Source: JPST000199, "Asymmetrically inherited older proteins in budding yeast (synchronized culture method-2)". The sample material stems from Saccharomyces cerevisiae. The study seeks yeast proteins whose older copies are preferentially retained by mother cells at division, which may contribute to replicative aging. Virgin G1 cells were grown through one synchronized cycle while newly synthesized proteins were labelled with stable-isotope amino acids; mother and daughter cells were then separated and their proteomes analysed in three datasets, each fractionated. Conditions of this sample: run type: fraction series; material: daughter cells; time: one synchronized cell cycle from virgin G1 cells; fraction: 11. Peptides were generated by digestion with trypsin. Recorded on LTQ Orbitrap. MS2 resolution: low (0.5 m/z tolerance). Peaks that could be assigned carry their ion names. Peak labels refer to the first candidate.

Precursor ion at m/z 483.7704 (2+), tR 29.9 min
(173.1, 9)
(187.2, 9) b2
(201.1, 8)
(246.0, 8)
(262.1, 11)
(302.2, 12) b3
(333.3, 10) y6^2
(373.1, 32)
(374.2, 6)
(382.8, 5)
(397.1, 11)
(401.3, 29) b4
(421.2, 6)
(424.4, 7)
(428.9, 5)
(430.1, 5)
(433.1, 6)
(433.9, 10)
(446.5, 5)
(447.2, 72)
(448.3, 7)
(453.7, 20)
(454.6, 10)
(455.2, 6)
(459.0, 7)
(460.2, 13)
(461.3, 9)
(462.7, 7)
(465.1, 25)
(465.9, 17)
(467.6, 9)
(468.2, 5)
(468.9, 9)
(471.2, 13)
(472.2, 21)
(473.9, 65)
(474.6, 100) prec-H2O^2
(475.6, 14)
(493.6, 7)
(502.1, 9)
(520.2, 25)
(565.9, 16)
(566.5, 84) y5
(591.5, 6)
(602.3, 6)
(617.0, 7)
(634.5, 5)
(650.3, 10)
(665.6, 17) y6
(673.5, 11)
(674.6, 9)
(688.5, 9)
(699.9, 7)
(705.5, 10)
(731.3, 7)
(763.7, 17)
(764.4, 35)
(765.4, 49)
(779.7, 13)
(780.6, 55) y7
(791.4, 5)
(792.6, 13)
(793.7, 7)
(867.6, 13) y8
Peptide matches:
  VSDVLNASR(+6) - 0.95
Mods: a heavy SILAC label on R9
Monoisotopic mass: 965.5237 Da
Explained intensity: 31%
Bonds covered: 4 of 8
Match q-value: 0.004
Protein: ATP synthase subunit 4, mitochondrial (ATP4, P05626)
Location: 123-131
Organism: Saccharomyces cerevisiae
Neutral mass: 965.526 Da
Residues whose order the peaks leave open: L5-R9